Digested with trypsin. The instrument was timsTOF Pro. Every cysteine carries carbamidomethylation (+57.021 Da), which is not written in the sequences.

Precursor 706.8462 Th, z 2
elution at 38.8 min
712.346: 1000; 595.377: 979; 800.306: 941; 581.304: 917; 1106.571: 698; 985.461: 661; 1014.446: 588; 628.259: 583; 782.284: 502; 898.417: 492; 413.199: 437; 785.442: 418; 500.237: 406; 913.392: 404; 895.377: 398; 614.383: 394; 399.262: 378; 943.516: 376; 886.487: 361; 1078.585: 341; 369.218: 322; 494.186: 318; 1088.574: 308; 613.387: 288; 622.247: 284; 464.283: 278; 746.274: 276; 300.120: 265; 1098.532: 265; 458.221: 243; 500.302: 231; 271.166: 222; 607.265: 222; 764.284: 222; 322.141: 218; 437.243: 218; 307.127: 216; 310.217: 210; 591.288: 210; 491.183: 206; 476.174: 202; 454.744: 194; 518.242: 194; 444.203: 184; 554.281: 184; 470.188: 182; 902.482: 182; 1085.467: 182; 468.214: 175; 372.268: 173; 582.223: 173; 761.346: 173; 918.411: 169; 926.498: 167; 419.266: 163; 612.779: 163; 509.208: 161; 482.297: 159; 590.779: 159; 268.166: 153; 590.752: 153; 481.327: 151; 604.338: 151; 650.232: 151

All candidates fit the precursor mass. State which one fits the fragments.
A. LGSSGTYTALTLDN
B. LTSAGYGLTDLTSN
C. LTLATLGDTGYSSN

C, that is, LTLATLGDTGYSSN.

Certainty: 0.99
Marked peaks: y3 (307.127) | b3-H2O (310.217) | int. TGY (322.141) | b4 (399.262) | y4 (470.188) | b5-H2O (482.297) | b5 (500.302) | y5-H2O (509.208) | b6-H2O (595.377) | b6 (613.387) | y6 (628.259) | y8-H2O (782.284) | b8 (785.442) | y8 (800.306) | b9 (886.487) | y9-H2O (895.377) | y9 (913.392) | b10 (943.516) | y10 (1014.446) | a11 (1078.585) | y11 (1085.467) | b11-H2O (1088.574) | b11 (1106.571)